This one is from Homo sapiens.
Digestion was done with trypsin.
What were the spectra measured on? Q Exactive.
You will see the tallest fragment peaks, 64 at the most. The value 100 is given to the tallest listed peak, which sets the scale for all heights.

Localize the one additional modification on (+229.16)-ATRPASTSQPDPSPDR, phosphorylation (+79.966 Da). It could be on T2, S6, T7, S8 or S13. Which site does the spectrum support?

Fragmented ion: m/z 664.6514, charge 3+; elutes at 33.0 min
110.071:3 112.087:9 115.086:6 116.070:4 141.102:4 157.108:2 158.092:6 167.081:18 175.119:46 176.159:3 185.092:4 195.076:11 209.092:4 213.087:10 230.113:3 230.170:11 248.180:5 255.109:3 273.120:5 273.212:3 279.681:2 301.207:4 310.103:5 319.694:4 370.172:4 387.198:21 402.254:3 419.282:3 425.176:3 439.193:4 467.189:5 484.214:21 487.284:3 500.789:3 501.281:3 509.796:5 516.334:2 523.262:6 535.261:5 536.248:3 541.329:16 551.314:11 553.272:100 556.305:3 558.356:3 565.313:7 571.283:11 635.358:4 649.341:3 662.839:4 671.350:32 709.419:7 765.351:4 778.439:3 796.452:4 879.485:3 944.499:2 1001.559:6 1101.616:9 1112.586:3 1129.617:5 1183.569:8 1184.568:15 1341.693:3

Modification at S13 explains b9++ at 565.313, b11++ at 671.350 and b8 at 1001.559; modification at S8 does not. Ion(s) b9++ at 565.313, b11++ at 671.350 and b8 at 1001.559: match for S13, no match for T7. The signal assigned to b9++ at 565.313, b11++ at 671.350 and b8 at 1001.559 is compatible with S13 and not with S6. The modification is located at S13, i.e. (+229.16)-ATRPASTSQPDPS(+79.97)PDR.

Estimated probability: 99%
Labelled peaks:
175.119: y1
387.198: y3
301.207: b1
402.254: b2
558.356: b3
279.681: b3++
1001.559: b8
501.281: b8++
1129.617: b9
565.313: b9++
1341.693: b11
671.350: b11++
157.108: y1-H2O
158.092: y1-NH3
273.120: y2-NH3
370.172: y3-NH3
553.272: y5-H3PO4
765.351: y7-H3PO4
541.329: b3-NH3
319.694: b4-NH3++
709.419: b5-NH3
796.452: b6-NH3
1112.586: b9-NH3
556.305: b9-H2O++
662.839: b11-NH3++
273.212: a1
1101.616: a9
185.092: internal PD-CO
213.087: internal PD
112.087: imm R-NH3
230.170: tag ion